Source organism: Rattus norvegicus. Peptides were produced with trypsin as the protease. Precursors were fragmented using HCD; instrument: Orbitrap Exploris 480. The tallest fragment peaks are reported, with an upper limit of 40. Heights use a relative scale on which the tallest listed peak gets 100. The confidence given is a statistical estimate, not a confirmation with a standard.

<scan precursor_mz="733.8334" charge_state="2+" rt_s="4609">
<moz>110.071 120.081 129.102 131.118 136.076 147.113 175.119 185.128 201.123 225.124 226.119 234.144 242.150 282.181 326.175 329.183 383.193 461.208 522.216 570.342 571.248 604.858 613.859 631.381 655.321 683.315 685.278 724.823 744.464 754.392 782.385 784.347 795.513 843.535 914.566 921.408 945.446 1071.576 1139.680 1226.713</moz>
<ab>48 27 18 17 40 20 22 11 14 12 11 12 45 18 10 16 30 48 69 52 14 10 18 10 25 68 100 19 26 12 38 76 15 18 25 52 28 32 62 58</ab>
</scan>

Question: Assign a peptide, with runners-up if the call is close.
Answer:
* [Gln->pyro-Glu]-QTLGYHVYPTC[Methylthio]R | confident, 98%

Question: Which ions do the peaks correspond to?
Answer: 110.071 (immonium H), 136.076 (immonium Y), 175.119 (y1), 326.175 (b3), 383.193 (b4), 461.208 (y7^2+), 522.216 (y4), 571.248 (y9^2+), 655.321 (a6), 683.315 (b6), 685.278 (y5), 724.823 (precursor-18^2+), 754.392 (a7), 782.385 (b7), 784.347 (y6), 921.408 (y7), 945.446 (b8)
Looks chimeric with: LQSPQAVLQLGVSK, charge 2, m/z 734.43; its peaks: 147.113 (y1), 234.144 (y2), 242.150 (b2), 329.183 (b3), 631.381 (y6), 744.464 (y7), 843.535 (y8), 914.566 (y9), 1139.680 (y11), 1226.713 (y12)